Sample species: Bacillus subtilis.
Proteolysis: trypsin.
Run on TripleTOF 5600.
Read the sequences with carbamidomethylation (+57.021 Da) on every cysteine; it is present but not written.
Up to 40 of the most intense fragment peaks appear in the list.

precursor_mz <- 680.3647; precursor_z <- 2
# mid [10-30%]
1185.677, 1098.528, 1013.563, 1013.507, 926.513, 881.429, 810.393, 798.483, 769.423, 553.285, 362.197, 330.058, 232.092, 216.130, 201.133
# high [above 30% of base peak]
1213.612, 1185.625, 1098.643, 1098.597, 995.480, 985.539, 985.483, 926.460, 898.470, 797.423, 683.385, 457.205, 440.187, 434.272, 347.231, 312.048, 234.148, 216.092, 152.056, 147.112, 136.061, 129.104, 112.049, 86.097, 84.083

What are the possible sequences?
NADRIINESLSK
Estimated probability: 99%

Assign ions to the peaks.
234.148 y2, 926.460 b8, 797.423 b7, 898.470 a8, 129.104 y1-18, 995.480 b9-18, 1185.625 a11, 347.231 y3, 440.187 b4-17, 86.097 immonium L/I, 147.112 y1, 683.385 b6, 1213.612 b11, 1013.507 b9

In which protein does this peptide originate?
Septum site-determining protein DivIVA (divIVA, P71021), residues 99 to 110.